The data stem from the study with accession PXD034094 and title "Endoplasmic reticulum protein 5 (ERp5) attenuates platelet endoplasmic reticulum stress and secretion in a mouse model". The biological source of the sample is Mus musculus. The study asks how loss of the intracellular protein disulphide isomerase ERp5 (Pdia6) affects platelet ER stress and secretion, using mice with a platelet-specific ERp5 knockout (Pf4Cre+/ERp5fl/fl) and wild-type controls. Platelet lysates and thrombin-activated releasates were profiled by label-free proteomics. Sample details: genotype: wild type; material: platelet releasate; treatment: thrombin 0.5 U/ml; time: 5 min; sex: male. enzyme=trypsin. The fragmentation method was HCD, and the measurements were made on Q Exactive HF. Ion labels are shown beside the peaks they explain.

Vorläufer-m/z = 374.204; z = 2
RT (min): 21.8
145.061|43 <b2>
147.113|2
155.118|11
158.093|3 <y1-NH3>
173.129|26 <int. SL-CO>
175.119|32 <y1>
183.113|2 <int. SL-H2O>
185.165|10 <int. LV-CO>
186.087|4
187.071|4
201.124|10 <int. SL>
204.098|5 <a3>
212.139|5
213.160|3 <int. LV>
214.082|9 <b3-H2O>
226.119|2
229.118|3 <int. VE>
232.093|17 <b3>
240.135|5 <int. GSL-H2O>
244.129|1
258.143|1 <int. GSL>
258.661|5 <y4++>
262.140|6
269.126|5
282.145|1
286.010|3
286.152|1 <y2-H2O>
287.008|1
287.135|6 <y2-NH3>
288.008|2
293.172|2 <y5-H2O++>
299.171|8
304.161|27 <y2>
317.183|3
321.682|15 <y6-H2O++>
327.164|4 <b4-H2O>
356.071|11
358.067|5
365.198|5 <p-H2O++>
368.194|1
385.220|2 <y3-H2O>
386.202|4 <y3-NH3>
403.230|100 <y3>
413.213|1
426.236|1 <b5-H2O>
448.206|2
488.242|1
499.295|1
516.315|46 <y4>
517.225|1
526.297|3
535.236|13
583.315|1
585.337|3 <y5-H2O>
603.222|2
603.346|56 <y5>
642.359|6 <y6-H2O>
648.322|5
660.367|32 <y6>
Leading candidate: SGSLVER (0.99)
Modifications: none
Explained intensity: 82%
Bonds covered: 6 of 6
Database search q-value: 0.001
Precursor neutral mass: 746.393 Da
Termini: one end was not made by the enzyme